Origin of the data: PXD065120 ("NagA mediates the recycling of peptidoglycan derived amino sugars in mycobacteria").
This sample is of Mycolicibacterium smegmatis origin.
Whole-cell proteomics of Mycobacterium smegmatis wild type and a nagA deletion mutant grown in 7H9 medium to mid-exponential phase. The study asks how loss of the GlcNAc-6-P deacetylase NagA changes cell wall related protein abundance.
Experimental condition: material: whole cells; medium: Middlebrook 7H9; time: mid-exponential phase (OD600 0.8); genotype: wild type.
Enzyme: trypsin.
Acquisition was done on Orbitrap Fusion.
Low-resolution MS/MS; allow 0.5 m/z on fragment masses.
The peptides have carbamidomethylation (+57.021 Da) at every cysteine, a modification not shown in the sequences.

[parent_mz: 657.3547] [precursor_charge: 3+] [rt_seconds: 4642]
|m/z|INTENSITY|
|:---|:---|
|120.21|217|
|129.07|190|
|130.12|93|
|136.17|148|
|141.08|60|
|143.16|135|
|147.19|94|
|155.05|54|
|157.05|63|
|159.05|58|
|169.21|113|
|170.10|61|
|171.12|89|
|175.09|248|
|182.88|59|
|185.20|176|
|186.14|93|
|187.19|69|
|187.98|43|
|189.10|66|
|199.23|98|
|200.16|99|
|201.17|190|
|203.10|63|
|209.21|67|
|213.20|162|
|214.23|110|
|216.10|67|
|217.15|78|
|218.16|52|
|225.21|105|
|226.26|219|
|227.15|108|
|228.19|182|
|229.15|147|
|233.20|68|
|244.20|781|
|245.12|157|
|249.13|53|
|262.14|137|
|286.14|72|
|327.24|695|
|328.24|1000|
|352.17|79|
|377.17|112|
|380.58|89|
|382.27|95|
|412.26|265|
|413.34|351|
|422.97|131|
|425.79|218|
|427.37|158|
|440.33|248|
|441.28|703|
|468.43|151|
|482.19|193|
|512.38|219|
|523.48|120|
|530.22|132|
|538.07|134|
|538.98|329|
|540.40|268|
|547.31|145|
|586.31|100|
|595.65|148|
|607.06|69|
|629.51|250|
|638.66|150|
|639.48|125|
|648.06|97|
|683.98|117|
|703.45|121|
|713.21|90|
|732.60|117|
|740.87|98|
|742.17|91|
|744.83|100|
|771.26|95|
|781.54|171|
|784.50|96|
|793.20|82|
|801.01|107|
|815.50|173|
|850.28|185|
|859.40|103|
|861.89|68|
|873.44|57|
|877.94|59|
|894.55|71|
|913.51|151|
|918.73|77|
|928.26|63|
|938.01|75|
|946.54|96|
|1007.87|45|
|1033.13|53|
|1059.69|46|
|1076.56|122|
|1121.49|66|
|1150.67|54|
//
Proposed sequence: NTDHRPEILLSFGFVPK
Confidence: secure
Mods: none
Monoisotopic mass: 1969.0421 Da
Precursor mass error: +0.1 ppm
Intensity explained: 22%
Protein: Methylenetetrahydrofolate reductase (MSMEI_6470, I7GG10)
Species: Mycolicibacterium smegmatis
Measured neutral mass: 1969.042 Da
Explained peaks:
- 147.19: y1
- 244.20: y2
- 547.31: y5
- 781.54: y7
- 894.55: y8
- 877.94: y15^2
- 216.10: b2
- 850.28: b7
- 425.79: b7^2
- 482.19: b8^2
- 1076.56: b9
- 538.98: b9^2
- 595.65: b10^2
- 740.87: b13^2
- 129.07: y1-18
- 703.45: b6-18 or b12-18^2
- 120.21: F immonium